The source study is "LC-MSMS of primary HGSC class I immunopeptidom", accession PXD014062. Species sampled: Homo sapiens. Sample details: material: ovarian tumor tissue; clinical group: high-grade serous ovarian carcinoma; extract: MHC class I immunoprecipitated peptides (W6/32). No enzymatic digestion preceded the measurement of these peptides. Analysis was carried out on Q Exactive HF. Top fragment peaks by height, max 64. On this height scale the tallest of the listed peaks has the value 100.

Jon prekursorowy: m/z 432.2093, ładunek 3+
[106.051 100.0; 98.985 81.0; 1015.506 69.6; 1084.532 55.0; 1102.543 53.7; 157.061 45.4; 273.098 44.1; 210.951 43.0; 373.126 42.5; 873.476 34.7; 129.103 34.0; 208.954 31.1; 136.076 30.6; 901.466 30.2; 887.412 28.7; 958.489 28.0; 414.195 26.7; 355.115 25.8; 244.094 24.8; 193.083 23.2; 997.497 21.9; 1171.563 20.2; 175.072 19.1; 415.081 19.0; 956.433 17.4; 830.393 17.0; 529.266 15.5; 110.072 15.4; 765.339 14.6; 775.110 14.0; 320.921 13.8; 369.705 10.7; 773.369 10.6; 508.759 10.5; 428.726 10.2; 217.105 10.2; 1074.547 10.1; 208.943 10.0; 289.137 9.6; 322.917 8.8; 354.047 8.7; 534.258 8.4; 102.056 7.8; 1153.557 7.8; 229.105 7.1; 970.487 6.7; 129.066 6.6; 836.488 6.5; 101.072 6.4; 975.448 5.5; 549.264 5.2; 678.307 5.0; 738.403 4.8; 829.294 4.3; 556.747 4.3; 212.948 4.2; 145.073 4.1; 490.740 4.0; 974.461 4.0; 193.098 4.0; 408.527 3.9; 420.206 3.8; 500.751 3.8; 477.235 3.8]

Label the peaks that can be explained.
y1+ +S at 106.051, y2+ +S at 193.083, b7+ at 738.403, b7++ at 369.705, b8+ +Y at 901.466, b9+ +G at 958.489, b10+ +G at 1015.506, b11+ +S at 1102.543, y2-H2O+ at 175.072, b10-H2O+ at 997.497, b11-H2O+ at 1084.532, b12-H2O+ at 1171.563, a8+ at 873.476, a11+ at 1074.547, Q immonium at 101.072, Y immonium at 136.076

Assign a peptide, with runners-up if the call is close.
KPRNQGGYGGSSS - 99%

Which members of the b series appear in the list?
b7, b8, b9, b10 and b11.